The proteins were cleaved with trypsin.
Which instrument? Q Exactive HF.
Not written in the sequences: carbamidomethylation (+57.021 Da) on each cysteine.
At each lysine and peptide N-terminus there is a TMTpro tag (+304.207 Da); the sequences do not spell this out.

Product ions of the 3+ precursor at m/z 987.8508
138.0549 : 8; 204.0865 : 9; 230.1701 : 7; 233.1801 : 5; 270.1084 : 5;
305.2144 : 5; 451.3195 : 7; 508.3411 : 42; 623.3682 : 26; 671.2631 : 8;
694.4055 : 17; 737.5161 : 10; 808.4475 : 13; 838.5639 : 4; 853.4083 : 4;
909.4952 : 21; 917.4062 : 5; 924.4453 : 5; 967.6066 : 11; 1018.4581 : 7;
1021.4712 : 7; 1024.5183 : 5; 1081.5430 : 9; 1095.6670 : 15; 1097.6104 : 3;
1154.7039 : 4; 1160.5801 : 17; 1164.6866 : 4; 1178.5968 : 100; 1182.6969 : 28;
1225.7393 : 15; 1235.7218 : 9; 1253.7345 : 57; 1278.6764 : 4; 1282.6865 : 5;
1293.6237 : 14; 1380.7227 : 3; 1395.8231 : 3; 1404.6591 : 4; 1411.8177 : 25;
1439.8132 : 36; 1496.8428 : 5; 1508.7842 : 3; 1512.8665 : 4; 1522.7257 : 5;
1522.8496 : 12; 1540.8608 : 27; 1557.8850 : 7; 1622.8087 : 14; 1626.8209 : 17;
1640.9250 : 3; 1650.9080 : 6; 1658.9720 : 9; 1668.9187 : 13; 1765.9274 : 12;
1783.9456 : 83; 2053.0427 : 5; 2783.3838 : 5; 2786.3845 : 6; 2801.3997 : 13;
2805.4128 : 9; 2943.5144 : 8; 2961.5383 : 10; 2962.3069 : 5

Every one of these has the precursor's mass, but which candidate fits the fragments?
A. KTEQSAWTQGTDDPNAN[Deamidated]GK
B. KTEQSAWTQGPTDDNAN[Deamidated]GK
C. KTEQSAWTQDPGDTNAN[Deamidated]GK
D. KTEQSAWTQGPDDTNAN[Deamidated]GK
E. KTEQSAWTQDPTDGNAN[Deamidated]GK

Candidate C, KTEQSAWTQDPGDTNAN[Deamidated]GK.

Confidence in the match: confident, 99%
Peak annotations:
451.32 y1
508.34 y2
623.37 y3
694.41 y4
808.45 y5
909.50 y6
1024.52 y7
1081.54 y8
1178.60 y9
1293.62 y10
1522.73 y12
737.52 b1
838.56 b2
967.61 b3
1095.67 b4
1182.70 b5
1253.73 b6
1439.81 b7
1540.86 b8
1668.92 b9
1783.95 b10
2053.04 b13
1160.58 y9-H2O
1404.66 y11-NH3
1164.69 b5-H2O
1235.72 b6-H2O
1522.85 b8-H2O
1650.91 b9-H2O
1765.93 b10-H2O
1154.70 a5
1225.74 a6
1411.82 a7
1512.87 a8
1640.93 a9
2961.54 prec
270.11 internal-DPG
305.21 intact tag